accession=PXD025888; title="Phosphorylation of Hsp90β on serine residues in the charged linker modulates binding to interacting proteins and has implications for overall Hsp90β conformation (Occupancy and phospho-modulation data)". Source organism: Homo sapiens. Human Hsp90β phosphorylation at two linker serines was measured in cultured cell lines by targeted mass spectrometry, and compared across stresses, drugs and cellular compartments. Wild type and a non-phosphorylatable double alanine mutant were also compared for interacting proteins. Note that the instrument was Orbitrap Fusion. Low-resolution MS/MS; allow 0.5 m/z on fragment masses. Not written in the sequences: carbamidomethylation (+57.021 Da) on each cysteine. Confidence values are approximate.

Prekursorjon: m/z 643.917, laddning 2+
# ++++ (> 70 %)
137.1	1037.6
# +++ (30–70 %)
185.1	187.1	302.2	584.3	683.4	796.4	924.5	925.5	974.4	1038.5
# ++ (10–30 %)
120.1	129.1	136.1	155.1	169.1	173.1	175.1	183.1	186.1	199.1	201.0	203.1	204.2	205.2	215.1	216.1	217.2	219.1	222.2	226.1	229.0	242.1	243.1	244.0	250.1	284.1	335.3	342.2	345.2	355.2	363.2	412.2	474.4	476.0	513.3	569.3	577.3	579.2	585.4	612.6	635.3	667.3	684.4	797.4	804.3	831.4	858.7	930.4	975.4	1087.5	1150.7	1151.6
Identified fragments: y1 = 185.1, y2 = 284.1, y3 = 355.2, y4 = 412.2, y5 = 513.3, y6 = 584.3, y7 = 683.4, y7^2 = 342.2, y8 = 796.4, y9 = 924.5, y10 = 1037.6, y11 = 1150.7, b2 = 250.1, b3 = 363.2, b3-H2O = 345.2, b4-NH3 = 474.4, a2 = 222.2, a3 = 335.3, y6 iso1 = 585.4, y7 iso1 = 684.4, y8 iso1 = 797.4, y9 iso1 = 925.5, y10 iso1 = 1038.5, y11 iso1 = 1151.6
Hits: {"K[+8.0142]ILQLVATGAVR[+10.0083]": "99%"}
Calculated monoisotopic mass: 1285.8201 Da
Intensity explained: 47%
Source protein: Glutamine--tRNA ligase (QARS1, P47897)
Order taken from the database: none